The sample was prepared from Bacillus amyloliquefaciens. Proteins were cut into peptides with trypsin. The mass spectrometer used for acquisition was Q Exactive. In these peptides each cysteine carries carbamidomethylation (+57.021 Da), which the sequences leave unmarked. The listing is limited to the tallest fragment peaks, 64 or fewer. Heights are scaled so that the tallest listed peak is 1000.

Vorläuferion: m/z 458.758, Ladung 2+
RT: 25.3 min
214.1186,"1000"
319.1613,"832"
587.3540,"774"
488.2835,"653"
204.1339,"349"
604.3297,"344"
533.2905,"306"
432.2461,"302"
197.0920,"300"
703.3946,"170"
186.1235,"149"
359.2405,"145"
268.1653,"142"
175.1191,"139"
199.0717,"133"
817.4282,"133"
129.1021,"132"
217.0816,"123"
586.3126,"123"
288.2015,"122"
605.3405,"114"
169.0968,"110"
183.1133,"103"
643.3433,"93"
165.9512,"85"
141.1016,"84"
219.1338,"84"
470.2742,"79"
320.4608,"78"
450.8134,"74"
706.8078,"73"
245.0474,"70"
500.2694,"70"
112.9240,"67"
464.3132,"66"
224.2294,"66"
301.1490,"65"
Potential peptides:
1. VNVATIDGK (confident)
Chemical formula: C39H69N11O14
Monoisotopic mass: 915.5025 Da
Matched intensity: 54%
Cleavages seen: 7 of 8
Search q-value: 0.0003
Taxon: Bacillus amyloliquefaciens
Neutral mass: 915.501 Da
Peak annotations: b2+ = 214.1186, y3+ = 319.1613, y2+ = 204.1339, y6+ = 604.3297, y5+ = 533.2905, y4+ = 432.2461, b2-NH3+ = 197.0920, y7+ = 703.3946, a2+ = 186.1235, y8+ = 817.4282, y1-H2O+ = 129.1021, y6-H2O+ = 586.3126, y3-H2O+ = 301.1490